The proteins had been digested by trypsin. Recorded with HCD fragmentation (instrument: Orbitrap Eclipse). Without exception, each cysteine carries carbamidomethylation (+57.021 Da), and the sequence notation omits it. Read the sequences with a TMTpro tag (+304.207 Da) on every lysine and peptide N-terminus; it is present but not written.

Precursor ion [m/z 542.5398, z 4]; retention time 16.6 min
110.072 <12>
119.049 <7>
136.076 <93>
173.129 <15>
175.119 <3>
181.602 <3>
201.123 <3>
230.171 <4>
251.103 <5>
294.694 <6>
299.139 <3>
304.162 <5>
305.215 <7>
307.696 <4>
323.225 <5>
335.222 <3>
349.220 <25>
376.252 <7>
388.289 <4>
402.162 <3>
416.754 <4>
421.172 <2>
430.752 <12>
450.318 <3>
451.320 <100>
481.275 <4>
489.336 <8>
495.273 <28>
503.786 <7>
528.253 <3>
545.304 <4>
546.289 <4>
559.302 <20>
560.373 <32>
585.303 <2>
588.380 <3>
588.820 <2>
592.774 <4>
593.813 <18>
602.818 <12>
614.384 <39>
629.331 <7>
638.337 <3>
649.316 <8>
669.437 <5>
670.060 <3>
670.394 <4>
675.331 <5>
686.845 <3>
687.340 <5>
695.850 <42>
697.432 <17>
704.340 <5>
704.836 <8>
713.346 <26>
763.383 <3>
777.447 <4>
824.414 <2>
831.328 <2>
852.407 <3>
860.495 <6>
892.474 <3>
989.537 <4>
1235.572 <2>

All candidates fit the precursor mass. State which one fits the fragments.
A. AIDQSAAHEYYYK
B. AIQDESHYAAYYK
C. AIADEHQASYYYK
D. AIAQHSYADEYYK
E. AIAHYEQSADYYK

E, that is, AIAHYEQSADYYK. b and y ions with a match: 7 for A, 7 for B, 8 for C, 8 for D and 18 for E.

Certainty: 99%
Assigned peaks: Imm-H = 110.072; Imm-Y = 136.076; tag ion = 305.215; y(2)^2+ = 307.696; b(4)^2+ = 349.220; b(1) = 376.252; internal-QSAD = 402.162; internal-YEQ = 421.172; b(5)^2+ = 430.752; y(1) = 451.320; b(2) = 489.336; b(6)^2+ = 495.273; b(7)^2+ = 559.302; b(3) = 560.373; b(8)-18^2+ = 593.813; b(8)^2+ = 602.818; y(2) = 614.384; b(9)-18^2+ = 629.331; b(9)^2+ = 638.337; a(4) = 669.437; b(10)-18^2+ = 686.845; b(10)-17^2+ = 687.340; b(10)^2+ = 695.850; b(4) = 697.432; y(3) = 777.447; b(5) = 860.495; y(4) = 892.474; b(6) = 989.537